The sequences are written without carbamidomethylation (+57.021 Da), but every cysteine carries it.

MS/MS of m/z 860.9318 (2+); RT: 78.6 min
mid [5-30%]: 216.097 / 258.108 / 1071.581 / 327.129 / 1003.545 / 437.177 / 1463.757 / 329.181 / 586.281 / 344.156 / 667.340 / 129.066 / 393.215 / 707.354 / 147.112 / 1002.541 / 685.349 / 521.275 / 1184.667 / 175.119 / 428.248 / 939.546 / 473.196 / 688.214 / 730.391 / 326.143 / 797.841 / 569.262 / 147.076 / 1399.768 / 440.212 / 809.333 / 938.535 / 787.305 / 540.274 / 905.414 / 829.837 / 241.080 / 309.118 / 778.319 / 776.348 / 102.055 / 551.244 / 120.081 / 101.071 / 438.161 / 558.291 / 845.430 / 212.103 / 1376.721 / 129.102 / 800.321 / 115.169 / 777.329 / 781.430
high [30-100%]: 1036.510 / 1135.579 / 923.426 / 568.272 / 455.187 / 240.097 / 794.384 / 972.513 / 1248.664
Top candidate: EQSQLVIESWQM(+15.99)VK
Estimated confidence: 99%
Calculated monoisotopic mass: 1719.8502 Da
Explained intensity: 76%
Cleavages seen: 11 of 13
Peak assignments: 1036.510 (y8), 1135.579 (y9), 923.426 (y7), 568.272 (b5-H2O), 455.187 (b4-H2O), 240.097 (b2-H2O), 794.384 (y6), 972.513 (y8-CH4SO), 1248.664 (y10), 216.097 (internal QS), 258.108 (b2), 1071.581 (y9-CH4SO), 327.129 (b3-H2O), 1463.757 (y12), 329.181 (internal SQL), 586.281 (b5), 344.156 (internal QSQ), 667.340 (b6-H2O), 393.215 (y3), 707.354 (y5), 147.112 (y1), 685.349 (b6), 521.275 (y4), 1184.667 (y10-CH4SO), 428.248 (internal SQLV), 473.196 (b4), 730.391 (y6-CH4SO), 326.143 (internal QSQ-H2O), 905.414 (y7-H2O), 241.080 (b2-NH3), 102.055 (a1), 101.071 (imm Q), 1376.721 (y11), 129.102 (y1-H2O)

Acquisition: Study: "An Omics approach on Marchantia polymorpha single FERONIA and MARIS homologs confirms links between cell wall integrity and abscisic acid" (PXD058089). This one is from Marchantia polymorpha. The sample: run type: fraction series; material: thallus with rhizoids; pooled conditions: Tak-1, Tak-2, Mpfer-1, Mpmri-1; extract: strong cation exchange fractionation; fraction: SCX fraction 6. The digest was prepared with trypsin. Instrument = Q Exactive Plus; fragmentation = HCD.